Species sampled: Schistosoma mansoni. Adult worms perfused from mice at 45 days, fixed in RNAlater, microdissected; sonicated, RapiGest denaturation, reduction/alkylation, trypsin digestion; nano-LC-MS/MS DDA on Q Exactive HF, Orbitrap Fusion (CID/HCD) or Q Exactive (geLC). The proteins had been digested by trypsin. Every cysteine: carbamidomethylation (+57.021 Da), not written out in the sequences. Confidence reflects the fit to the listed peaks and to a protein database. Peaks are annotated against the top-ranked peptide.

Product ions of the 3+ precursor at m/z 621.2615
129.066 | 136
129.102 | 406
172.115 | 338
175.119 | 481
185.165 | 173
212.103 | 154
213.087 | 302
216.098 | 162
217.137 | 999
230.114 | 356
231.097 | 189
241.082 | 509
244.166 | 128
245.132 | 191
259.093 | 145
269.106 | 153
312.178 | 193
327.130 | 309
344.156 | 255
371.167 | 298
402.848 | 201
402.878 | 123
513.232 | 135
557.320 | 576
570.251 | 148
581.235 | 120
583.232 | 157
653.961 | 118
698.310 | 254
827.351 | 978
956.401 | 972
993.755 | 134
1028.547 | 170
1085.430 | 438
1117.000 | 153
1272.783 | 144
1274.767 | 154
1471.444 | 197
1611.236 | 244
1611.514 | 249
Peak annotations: b2 245.13 | b4 513.23 | b5 570.25 | b6 698.31 | b7 827.35 | b8 956.40 | b9 1085.43 | y2-H2O 230.11 | y2-NH3 231.10 | y3-H2O 344.16 | a2 217.14 | int(TN) 216.10 | int(EE-H2O) 241.08 | int(EE) 259.09 | int(MH) 269.11
Candidates, best first:
1. MIMHGQEEEEGQTNQT (prob. 90%)
Mods: none
Formula: C73H116N22O31S2
Mass error: +0.5 ppm
Matched intensity: 51%
Bond coverage: 7 of 15
Source protein: Myosin regulatory light chain ef-hand protein (A0A5K4FCT1)
Protein positions: 160-175
Protein's organism: Schistosoma mansoni
Residues whose order the peaks leave open: M1-I2, M3-H4, E10-T16